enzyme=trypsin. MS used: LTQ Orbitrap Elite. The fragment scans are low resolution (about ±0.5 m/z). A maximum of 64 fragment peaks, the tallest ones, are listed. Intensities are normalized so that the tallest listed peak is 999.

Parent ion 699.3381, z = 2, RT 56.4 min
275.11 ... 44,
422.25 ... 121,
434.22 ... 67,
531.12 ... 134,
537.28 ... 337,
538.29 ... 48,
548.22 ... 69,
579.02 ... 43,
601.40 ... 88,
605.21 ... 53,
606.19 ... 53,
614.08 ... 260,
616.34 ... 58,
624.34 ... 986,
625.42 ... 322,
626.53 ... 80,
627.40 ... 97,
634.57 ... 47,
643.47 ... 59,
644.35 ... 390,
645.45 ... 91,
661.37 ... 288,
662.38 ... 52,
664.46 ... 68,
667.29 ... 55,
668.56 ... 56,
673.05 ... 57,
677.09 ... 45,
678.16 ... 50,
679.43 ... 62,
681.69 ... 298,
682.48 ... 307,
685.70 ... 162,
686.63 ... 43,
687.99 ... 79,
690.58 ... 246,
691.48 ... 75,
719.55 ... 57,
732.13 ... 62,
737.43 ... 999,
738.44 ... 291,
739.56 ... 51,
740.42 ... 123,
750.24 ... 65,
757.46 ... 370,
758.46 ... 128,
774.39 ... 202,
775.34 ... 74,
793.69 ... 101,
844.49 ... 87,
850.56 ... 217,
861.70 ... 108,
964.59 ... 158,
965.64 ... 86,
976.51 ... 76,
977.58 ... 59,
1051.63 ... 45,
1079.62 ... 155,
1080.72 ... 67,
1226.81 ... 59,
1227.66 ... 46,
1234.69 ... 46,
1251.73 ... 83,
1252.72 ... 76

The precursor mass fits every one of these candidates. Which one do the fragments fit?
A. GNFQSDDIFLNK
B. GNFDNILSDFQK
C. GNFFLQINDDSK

The answer is B. In terms of matched b and y ions, the counts are 5 for A, 17 for B and 6 for C.

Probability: 0.99
Labelled peaks:
* 275.11 = y2
* 422.25 = y3
* 434.22 = b4
* 537.28 = y4
* 538.29 = y4 13C
* 548.22 = b5
* 614.08 = y10++
* 624.34 = y5
* 625.42 = y5 13C
* 643.47 = b6-H2O
* 644.35 = b6-NH3
* 645.45 = b6-NH3 13C
* 661.37 = b6
* 662.38 = b6 13C
* 690.58 = parent-H2O++
* 719.55 = y6-H2O
* 737.43 = y6
* 738.44 = y6 13C
* 757.46 = b7-NH3
* 758.46 = b7-NH3 13C
* 774.39 = b7
* 775.34 = b7 13C
* 844.49 = b8-NH3
* 850.56 = y7
* 964.59 = y8
* 965.64 = y8 13C
* 976.51 = b9
* 977.58 = b9 13C
* 1079.62 = y9
* 1080.72 = y9 13C
* 1234.69 = b11-NH3
* 1251.73 = b11
* 1252.72 = b11 13C